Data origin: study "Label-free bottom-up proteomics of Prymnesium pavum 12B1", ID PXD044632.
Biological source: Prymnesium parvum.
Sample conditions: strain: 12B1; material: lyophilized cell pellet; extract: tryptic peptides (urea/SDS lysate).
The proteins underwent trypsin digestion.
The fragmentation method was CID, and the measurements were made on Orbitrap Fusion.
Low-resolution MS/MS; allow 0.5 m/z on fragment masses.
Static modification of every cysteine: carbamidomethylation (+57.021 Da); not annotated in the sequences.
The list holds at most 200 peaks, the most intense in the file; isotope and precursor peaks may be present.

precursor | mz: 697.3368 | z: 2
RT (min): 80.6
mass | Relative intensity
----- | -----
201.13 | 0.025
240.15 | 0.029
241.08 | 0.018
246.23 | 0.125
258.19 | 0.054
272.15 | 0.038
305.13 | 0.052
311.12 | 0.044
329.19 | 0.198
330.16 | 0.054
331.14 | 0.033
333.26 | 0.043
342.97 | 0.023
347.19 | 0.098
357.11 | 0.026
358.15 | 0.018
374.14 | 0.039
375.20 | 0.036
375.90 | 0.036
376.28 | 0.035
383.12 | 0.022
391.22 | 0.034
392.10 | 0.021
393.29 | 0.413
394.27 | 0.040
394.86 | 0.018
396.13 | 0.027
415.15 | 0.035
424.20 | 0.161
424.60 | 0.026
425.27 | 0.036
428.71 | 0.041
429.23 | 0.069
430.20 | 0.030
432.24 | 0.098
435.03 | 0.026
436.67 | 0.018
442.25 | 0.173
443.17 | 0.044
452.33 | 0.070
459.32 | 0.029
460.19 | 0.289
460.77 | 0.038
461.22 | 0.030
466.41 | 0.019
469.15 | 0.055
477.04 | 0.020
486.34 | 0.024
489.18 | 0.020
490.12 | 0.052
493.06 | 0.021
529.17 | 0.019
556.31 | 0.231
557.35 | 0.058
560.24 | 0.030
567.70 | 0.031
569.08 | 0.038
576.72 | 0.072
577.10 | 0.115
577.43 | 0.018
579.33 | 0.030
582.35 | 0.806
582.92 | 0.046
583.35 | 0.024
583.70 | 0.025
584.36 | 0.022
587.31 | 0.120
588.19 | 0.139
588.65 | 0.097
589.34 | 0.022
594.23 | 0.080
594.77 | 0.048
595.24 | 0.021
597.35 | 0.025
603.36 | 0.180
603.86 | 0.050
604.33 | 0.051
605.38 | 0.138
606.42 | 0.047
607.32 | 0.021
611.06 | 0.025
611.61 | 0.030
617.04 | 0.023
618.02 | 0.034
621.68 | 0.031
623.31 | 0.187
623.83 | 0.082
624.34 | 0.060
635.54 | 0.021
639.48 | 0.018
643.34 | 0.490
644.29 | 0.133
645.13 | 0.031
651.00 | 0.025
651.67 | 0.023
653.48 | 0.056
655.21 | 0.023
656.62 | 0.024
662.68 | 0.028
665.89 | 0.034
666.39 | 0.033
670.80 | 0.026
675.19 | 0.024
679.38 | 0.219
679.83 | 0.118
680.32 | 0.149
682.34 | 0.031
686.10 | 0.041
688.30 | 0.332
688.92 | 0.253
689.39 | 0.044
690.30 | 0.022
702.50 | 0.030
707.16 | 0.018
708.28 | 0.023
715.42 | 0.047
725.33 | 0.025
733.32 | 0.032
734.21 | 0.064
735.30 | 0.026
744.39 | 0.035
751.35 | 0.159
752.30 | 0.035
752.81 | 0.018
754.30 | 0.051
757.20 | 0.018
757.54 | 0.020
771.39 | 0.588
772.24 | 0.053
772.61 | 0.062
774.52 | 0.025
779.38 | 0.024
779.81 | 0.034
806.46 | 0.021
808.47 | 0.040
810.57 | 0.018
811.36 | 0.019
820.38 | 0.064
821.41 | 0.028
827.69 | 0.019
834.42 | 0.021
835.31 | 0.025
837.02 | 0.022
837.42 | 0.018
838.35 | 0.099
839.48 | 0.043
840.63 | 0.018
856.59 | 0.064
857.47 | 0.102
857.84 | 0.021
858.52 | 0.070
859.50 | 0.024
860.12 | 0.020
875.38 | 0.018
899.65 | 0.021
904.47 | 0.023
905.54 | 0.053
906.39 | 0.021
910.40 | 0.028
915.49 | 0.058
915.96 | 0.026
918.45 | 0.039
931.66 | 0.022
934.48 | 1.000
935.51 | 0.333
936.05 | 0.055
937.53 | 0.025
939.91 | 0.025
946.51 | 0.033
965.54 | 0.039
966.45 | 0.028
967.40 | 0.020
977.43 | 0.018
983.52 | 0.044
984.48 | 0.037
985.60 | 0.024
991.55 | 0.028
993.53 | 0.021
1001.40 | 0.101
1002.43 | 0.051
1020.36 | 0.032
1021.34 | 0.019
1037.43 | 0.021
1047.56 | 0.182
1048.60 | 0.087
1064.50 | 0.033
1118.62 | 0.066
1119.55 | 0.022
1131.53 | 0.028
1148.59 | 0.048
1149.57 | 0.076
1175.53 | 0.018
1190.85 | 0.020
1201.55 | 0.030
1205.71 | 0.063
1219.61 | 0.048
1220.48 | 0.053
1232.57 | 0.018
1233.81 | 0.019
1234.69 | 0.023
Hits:
* STSALYQSYFAR (0.99)
Modifications: none
Formula: C63H92N16O20
Calculated monoisotopic mass: 1392.6674 Da
Error: -6.0 ppm
Intensity explained: 48%
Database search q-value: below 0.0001
Protein match: Receptor ligand binding region domain-containing protein (AB1Y20_022496, A0AB34JJQ2)
Labelled peaks: 246.23: y2; 393.29: y3; 556.31: y4; 643.34: y5; 771.39: y6; 934.48: y7; 1047.56: y8; 1118.62: y9; 1205.71: y10; 603.36: y10++; 347.19: b4; 460.19: b5; 623.31: b6; 751.35: b7; 838.35: b8; 1001.40: b9; 1148.59: b10; 1219.61: b11; 258.19: b3-H2O; 329.19: b4-H2O; 442.25: b5-H2O; 605.38: b6-H2O; 820.38: b8-H2O; 1131.53: b10-NH3; 1201.55: b11-H2O; 432.24: a5; 688.30: p-H2O++; 394.27: y3 M+1; 443.17: b5-H2O M+1; 557.35: y4 M+1; 606.42: b6-H2O M+1; 644.29: y5 M+1; 752.30: b7 M+1; 772.24: y6 M+1; 839.48: b8 M+1; 935.51: y7 M+1; 1002.43: b9 M+1; 1048.60: y8 M+1; 1119.55: y9 M+1